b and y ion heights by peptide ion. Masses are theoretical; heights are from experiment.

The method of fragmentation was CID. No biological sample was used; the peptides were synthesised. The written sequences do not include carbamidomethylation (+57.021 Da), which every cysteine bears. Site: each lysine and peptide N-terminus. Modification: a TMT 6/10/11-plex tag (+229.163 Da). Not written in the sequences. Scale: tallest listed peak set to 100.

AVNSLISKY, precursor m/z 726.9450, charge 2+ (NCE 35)
	m/z=301.207 | I=32 | ann=b1
	m/z=400.276 | I=20 | ann=b2
	m/z=426.773 | I=2 | ann=y5²⁺
	m/z=470.289 | I=1 | ann=y6²⁺
	m/z=514.319 | I=24 | ann=b3
	m/z=539.339 | I=25 | ann=y2
	m/z=576.845 | I=2 | ann=y8²⁺
	m/z=601.351 | I=19 | ann=b4
	m/z=626.371 | I=59 | ann=y3
	m/z=636.408 | I=100 | ann=b8²⁺
	m/z=714.435 | I=31 | ann=b5
	m/z=739.455 | I=29 | ann=y4
	m/z=827.519 | I=38 | ann=b6
	m/z=852.539 | I=19 | ann=y5
	m/z=914.551 | I=16 | ann=b7
	m/z=939.571 | I=23 | ann=y6
	m/z=1053.614 | I=41 | ann=y7
	m/z=1152.683 | I=24 | ann=y8

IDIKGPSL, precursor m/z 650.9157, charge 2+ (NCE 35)
	m/z=316.187 | I=1 | ann=y3
	m/z=343.254 | I=15 | ann=b1
	m/z=458.281 | I=100 | ann=b2
	m/z=464.815 | I=47 | ann=b4²⁺
	m/z=493.326 | I=31 | ann=b5²⁺
	m/z=541.852 | I=10 | ann=b6²⁺
	m/z=571.365 | I=26 | ann=b3
	m/z=585.368 | I=38 | ann=b7²⁺
	m/z=730.466 | I=30 | ann=y5
	m/z=843.550 | I=91 | ann=y6
	m/z=928.623 | I=4 | ann=b4
	m/z=958.577 | I=48 | ann=y7
	m/z=985.645 | I=6 | ann=b5

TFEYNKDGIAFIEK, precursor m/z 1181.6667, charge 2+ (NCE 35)
	m/z=376.276 | I=16 | ann=y1
	m/z=478.286 | I=2 | ann=b2
	m/z=505.318 | I=15 | ann=y2
	m/z=607.329 | I=13 | ann=b3
	m/z=618.402 | I=11 | ann=y3
	m/z=678.864 | I=6 | ann=b7²⁺
	m/z=707.374 | I=2 | ann=b8²⁺
	m/z=739.953 | I=3 | ann=y9²⁺
	m/z=765.471 | I=21 | ann=y4
	m/z=770.392 | I=3 | ann=b4
	m/z=796.974 | I=6 | ann=y10²⁺
	m/z=799.435 | I=4 | ann=b10²⁺
	m/z=836.508 | I=18 | ann=y5
	m/z=872.969 | I=2 | ann=b11²⁺
	m/z=884.435 | I=6 | ann=b5
	m/z=943.027 | I=3 | ann=y12²⁺
	m/z=949.592 | I=6 | ann=y6
	m/z=994.032 | I=2 | ann=b13²⁺
	m/z=1006.613 | I=100 | ann=y7
	m/z=1121.640 | I=8 | ann=y8
	m/z=1241.693 | I=11 | ann=b6
	m/z=1356.720 | I=94 | ann=b7
	m/z=1413.741 | I=2 | ann=b8
	m/z=1478.898 | I=2 | ann=y9
	m/z=1526.826 | I=9 | ann=b9
	m/z=1592.941 | I=6 | ann=y10
	m/z=1597.863 | I=7 | ann=b10
	m/z=1744.931 | I=5 | ann=b11
	m/z=1756.005 | I=4 | ann=y11
	m/z=1858.015 | I=5 | ann=b12
	m/z=1987.058 | I=4 | ann=b13